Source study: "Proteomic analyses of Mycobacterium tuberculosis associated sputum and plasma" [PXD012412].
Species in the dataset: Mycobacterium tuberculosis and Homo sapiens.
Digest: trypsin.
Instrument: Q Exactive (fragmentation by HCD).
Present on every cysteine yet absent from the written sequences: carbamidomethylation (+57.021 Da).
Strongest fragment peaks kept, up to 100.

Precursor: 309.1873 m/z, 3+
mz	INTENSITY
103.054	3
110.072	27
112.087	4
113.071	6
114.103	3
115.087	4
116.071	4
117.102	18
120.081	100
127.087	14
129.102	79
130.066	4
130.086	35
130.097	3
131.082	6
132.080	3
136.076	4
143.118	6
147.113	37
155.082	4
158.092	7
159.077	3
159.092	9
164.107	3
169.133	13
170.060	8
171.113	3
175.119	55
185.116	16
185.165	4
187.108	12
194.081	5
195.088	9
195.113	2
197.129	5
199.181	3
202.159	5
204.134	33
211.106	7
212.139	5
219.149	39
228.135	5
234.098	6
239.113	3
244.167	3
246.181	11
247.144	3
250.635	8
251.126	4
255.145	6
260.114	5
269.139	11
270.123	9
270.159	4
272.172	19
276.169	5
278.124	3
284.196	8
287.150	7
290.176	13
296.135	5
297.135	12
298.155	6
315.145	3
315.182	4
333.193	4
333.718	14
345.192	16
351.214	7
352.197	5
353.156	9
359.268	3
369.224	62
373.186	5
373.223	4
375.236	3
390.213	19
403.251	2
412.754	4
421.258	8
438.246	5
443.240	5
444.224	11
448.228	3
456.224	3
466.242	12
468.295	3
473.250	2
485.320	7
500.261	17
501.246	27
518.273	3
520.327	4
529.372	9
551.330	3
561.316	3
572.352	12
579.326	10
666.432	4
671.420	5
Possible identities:
  TGTHGLLVK (0.90)
Elemental formula: C41H72N12O12 | Calculated monoisotopic mass: 924.5393 Da | Bond coverage: 7 of 8 | Protein's organism: Homo sapiens | Neutral mass: 924.540 Da
Ion assignments: 129.102 [y1-H2O] | 147.113 [y1] | 130.086 [y1-NH3] | 110.072 [immonium H] | 333.718 [y6^2] | 246.181 [y2] | 529.372 [y5] | 131.082 [a2] | 666.432 [y6] | 412.754 [y8^2] | 359.268 [y3] | 159.077 [b2] | 375.236 [y7-H2O^2]